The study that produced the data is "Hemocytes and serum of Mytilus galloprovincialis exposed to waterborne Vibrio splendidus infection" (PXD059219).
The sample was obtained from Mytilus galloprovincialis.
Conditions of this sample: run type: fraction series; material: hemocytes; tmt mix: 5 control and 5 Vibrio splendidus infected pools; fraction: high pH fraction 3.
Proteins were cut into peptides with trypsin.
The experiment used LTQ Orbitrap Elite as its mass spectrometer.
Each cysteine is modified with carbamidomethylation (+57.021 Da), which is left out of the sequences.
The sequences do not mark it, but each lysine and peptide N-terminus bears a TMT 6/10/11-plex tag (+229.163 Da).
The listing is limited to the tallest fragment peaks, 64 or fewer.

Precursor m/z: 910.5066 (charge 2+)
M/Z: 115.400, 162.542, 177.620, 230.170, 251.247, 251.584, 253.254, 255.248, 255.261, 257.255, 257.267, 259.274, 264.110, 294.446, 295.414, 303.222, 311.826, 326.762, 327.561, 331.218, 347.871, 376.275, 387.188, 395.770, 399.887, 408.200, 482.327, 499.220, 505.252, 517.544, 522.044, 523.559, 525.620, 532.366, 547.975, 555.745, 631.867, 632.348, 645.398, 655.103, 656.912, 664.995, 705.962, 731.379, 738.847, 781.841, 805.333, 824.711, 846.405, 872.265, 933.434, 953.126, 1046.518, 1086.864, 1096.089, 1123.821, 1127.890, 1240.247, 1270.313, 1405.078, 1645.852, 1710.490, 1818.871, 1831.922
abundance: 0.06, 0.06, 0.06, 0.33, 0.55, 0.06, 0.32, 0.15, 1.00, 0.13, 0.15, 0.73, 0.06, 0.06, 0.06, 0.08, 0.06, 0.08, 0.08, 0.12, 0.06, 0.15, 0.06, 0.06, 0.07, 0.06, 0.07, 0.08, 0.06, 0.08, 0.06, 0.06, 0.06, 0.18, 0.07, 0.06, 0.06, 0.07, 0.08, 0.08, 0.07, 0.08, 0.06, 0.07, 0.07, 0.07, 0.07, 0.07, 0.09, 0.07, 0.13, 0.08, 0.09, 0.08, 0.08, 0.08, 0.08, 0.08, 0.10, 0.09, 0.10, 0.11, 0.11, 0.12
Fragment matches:
376.28	y1
532.37	y3
331.22	b1
731.38	b5
846.41	b6
933.43	b7
1046.52	b8
303.22	a1
230.17	whole tag
Suggested sequence: TAEEADSLLEGVK - 0.90
Modifications: only the fixed ones
Elemental formula: C73[13C]8H136N16[15N]2O28
Mass error: +0.3 ppm
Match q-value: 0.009
Protein: Enolase-phosphatase E1 (MGAL_10B007810, A0A8B6D901)
Position in protein: 7-19
Neutral mass: 1818.999 Da
Order not fixed by the main ion series: A2-A5, L9-E10, G11-V12